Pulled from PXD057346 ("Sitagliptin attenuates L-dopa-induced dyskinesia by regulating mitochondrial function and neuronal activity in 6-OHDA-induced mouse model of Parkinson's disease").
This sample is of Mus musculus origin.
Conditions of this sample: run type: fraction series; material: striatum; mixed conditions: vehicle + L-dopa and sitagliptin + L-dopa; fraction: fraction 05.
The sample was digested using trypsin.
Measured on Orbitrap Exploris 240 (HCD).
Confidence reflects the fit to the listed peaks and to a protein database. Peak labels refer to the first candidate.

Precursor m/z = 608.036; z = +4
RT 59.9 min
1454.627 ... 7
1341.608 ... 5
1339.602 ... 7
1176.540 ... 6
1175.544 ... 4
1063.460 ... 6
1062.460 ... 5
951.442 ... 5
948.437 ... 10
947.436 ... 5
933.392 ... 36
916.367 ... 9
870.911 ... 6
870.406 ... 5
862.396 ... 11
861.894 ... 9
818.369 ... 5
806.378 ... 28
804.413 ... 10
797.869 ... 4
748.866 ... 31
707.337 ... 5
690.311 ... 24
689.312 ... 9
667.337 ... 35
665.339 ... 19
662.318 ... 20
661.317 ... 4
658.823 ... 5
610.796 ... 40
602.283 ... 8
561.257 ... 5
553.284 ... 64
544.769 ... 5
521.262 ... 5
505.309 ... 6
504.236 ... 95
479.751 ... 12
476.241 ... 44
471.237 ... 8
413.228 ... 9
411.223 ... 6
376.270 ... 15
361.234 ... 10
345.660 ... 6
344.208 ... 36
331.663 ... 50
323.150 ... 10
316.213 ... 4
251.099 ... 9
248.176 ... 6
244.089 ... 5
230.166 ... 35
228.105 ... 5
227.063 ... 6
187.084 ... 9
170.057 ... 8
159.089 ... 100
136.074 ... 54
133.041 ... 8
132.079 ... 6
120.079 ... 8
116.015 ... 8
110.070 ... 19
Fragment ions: y1 +K(+229.16) (376.270) | y2 +E (505.309) | y3 +C(+57.02) (665.339) | y4++ +R (411.223) | y5++ +H (479.751) | y6++ +F (553.284) | y7++ +D (610.796) | y8++ +L (667.337) | y9++ +Y (748.866) | y10++ +N(+0.98) (806.378) | y11++ +Q (870.406) | b1 +(+229.16)-N (344.208) | b2 +C(+57.02) (504.236) | b3 +W (690.311) | b4 +Q (818.369) | b5 +N(+0.98) (933.392) | y4-NH3 (804.413) | y5-NH3++ (471.237) | y6-NH3++ (544.769) | y7-NH3++ (602.283) | y8-NH3++ (658.823) | y10-NH3++ (797.869) | y11-NH3++ (861.894) | b5-NH3 (916.367) | a1 (316.213) | a2 (476.241) | a3 (662.318) | int. QN(+0.98) (244.089) | imm H (110.070) | imm F (120.079) | imm C(cam) (133.041) | imm Y (136.074) | imm W (159.089) | intact tag (230.166) | y11-NH3++ iso1 (862.396) | y11++ iso1 (870.911)
Top candidate: (+229.16)-NC(+57.02)WQN(+0.98)YLDFHRC(+57.02)EK(+229.16) (prob. 99%)
Modified residues: a TMT 6/10/11-plex tag on the N-terminus, carbamidomethylation on C2, deamidation on N5, carbamidomethylation on C12 and a TMT 6/10/11-plex tag on K14
Calculated mass: 2428.1458 Da
Matched intensity: 78%
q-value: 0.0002
Source protein: Cytochrome c oxidase subunit 6B1 (Cox6b1, P56391)
Residues: 29-42
Taxon: Mus musculus
Observed mass: 2428.115 Da
Residues whose order the peaks leave open: none